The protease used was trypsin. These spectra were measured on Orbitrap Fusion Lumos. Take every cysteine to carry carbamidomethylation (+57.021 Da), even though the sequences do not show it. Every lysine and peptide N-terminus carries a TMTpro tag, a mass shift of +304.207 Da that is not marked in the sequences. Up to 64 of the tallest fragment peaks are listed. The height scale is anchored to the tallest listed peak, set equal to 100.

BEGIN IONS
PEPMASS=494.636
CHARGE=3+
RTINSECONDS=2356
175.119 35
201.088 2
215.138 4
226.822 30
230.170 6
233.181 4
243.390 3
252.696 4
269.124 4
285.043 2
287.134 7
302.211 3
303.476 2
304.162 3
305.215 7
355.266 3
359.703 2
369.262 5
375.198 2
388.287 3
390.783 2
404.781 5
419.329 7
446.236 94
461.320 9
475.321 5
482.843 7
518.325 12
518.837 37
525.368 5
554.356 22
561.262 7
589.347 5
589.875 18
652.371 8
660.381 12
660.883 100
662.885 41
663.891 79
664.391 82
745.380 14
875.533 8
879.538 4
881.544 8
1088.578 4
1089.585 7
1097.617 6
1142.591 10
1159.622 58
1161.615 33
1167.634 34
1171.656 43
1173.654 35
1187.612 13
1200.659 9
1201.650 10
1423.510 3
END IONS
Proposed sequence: KAIDAAER, 0.99
Mods: only the fixed ones
Elemental formula: C52[13C]14H114N14[15N]4O19
Backbone bonds with an ion: 7 of 7
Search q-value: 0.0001
Neutral mass: 1480.886 Da
Order not fixed by the main ion series: none
Annotated peaks: y_1 = 175.119, y_2-NH3 = 287.134, y_2 = 304.162, intact tag = 305.215, b_1^2+ = 369.262, y_3 = 375.198, b_2^2+ = 404.781, y_4 = 446.236, b_3^2+ = 461.320, b_4^2+ = 518.837, b_5^2+ = 554.356, y_5 = 561.262, b_6^2+ = 589.875, y_7 = 745.380